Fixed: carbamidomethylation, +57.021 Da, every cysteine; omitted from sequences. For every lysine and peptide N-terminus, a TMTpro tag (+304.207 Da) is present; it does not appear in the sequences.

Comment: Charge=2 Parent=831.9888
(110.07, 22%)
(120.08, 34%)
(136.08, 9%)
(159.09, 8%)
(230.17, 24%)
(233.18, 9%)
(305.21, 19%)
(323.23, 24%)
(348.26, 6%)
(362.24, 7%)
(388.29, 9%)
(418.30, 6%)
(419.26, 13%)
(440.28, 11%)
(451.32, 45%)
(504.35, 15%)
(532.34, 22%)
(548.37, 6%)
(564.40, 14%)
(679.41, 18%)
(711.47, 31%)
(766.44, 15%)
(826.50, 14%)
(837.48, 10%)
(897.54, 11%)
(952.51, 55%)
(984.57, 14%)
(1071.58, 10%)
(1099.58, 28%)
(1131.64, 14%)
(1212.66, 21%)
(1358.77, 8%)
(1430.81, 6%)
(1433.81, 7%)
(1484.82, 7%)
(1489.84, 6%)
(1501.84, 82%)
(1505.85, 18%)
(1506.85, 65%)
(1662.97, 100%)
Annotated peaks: [(1662.97, "precursor"), (952.51, "b7"), (451.32, "y1"), (120.08, "Imm-F"), (711.47, "y3"), (1099.58, "b8"), (532.34, "b3"), (1212.66, "b9"), (305.21, "intact tag"), (679.41, "b4"), (766.44, "b5"), (504.35, "a3"), (826.50, "y4"), (564.40, "y2"), (984.57, "y6"), (1131.64, "y7"), (419.26, "b2"), (897.54, "y5"), (837.48, "b6"), (1071.58, "a8"), (362.24, "b1")]
Best hit: GGIFSADFLK
Match probability: 0.99
Chemical formula: C66[13C]14H125N13[15N]4O20
Mass error: -0.4 ppm
Intensity explained: 60%
Bonds covered: 9 of 9
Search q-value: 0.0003
Species: Rattus norvegicus
Measured neutral mass: 1661.963 Da

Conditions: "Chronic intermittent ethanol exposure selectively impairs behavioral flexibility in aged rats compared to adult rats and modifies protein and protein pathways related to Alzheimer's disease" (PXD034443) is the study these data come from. Sampled organism(s): Rattus norvegicus. Sample details: material: hippocampus; time: young adult (8 weeks old at start); tmt mix: ethanol gavage and water gavage rats; fraction: 15. Proteolytic enzyme: trypsin. Run on Q Exactive HF.